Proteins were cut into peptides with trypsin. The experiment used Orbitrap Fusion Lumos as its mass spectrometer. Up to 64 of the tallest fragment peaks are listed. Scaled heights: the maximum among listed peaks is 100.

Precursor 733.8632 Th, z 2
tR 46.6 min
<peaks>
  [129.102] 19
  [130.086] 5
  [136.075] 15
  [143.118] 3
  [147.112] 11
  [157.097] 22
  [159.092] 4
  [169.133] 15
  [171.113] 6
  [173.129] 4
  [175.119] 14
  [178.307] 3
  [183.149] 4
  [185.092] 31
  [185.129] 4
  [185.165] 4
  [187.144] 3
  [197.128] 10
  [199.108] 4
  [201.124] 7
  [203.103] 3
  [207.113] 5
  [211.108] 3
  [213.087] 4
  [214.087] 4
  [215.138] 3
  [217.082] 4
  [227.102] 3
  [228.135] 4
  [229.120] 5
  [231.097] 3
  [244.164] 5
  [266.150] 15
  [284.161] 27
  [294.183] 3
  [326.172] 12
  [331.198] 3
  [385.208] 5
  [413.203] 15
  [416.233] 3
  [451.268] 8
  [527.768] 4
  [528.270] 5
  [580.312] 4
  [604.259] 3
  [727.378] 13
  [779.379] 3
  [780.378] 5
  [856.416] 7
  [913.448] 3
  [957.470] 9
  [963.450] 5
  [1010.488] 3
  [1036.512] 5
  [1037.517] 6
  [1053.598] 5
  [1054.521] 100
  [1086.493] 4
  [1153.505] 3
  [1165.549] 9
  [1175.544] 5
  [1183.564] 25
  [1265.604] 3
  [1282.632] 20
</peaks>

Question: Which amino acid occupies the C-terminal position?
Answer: That is arginine (R).

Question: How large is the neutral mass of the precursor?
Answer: 1465.712 Da, from (m/z − 1.00728) × 2.

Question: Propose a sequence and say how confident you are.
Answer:
#1 SPVEPTEFEYLR (0.99)

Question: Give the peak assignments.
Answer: 175.119 y1, 451.268 y3, 580.312 y4, 727.378 y5, 856.416 y6, 957.470 y7, 1054.521 y8, 527.768 y8 2+, 1183.564 y9, 1282.632 y10, 185.092 b2, 284.161 b3, 413.203 b4, 1036.512 y8-H2O, 1165.549 y9-H2O, 1265.604 y10-NH3, 266.150 b3-H2O, 157.097 a2, 385.208 a4, 169.133 internal PV-CO, 171.113 internal PT-CO, 197.128 internal PV, 199.108 internal PT, 201.124 internal VE-CO, 203.103 internal TE-CO, 211.108 internal VE-H2O, 213.087 internal TE-H2O, 227.102 internal EP, 229.120 internal VE, 231.097 internal TE, 326.172 internal PVE, 604.259 internal PTEFE, 136.075 immonium Y, 1037.517 y8-H2O 13C

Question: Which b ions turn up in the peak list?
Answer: b2, b3 and b4.

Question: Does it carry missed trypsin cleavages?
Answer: None present.